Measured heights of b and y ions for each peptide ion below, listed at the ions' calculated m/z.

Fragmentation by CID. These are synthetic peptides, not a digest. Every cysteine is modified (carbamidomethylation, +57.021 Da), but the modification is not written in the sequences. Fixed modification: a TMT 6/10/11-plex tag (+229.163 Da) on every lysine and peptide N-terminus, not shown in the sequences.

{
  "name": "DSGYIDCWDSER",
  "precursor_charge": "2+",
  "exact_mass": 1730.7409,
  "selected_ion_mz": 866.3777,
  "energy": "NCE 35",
  "mz": [304.162, 345.197, 391.194, 432.229, 489.251, 506.221, 622.256, 652.314, 692.300, 765.398, 852.331, 880.425, 967.357, 1040.456, 1080.442, 1226.535, 1243.505, 1300.526, 1341.562, 1387.558, 1428.594, 1557.636],
  "int": [1, 31, 46, 5, 10, 23, 6, 26, 22, 22, 77, 100, 15, 43, 8, 15, 5, 9, 59, 41, 4, 19],
  "ann": ["y2", "b1", "y3", "b2", "b3", "y4", "y9++", "b4", "y5", "b5", "y6", "b6", "y7", "b7", "y8", "b8", "y9", "y10", "b9", "y11", "b10", "b11"]
}

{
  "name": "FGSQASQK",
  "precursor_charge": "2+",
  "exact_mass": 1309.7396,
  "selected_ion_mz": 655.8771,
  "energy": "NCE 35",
  "mz": [376.276, 377.239, 395.735, 434.260, 439.251, 467.761, 504.334, 521.292, 591.366, 649.351, 662.403, 720.388, 790.462, 807.420, 877.494, 934.516, 935.478],
  "int": [84, 34, 1, 10, 4, 5, 13, 19, 100, 36, 20, 38, 25, 21, 21, 100, 62],
  "ann": ["y1", "b1", "y5++", "b2", "y6++", "y7++", "y2", "b3", "y3", "b4", "y4", "b5", "y5", "b6", "y6", "y7", "b7"]
}

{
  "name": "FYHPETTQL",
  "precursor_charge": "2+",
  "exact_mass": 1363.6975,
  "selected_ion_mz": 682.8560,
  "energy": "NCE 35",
  "mz": [260.160, 361.208, 377.239, 387.710, 452.232, 462.256, 502.756, 540.302, 553.279, 591.298, 617.309, 677.361, 688.351, 774.414, 825.410, 903.456, 988.473, 1004.504, 1105.552],
  "int": [6, 5, 9, 1, 36, 5, 29, 40, 30, 1, 100, 25, 15, 2, 4, 39, 2, 12, 12],
  "ann": ["y2", "y3", "b1", "b4++", "b5++", "y4", "b6++", "b2", "b7++", "y5", "b8++", "b3", "y6", "b4", "y7", "b5", "y8", "b6", "b7"]
}

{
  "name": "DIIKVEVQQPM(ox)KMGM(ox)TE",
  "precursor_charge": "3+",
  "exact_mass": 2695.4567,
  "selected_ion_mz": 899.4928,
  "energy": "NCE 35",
  "mz": [345.197, 458.281, 464.815, 514.349, 578.871, 584.205, 593.279, 628.405, 692.434, 721.338, 756.464, 770.872, 804.990, 835.393, 878.508, 941.463, 1057.137, 1088.499, 1120.099, 1122.657, 1156.734, 1185.552, 1255.803, 1313.610, 1383.861, 1511.920],
  "int": [4, 1, 1, 2, 9, 1, 2, 7, 11, 1, 27, 2, 3, 7, 100, 1, 3, 1, 1, 4, 1, 5, 2, 1, 2, 2],
  "ann": ["b1", "b2", "b4++", "b5++", "b6++", "y5", "y8++", "b7++", "b8++", "y10++", "b9++", "y11++", "b10++", "y12++", "b11++", "y6", "b12++", "y7", "y15++", "b13++", "b6", "y8", "b7", "y9", "b8", "b9"]
}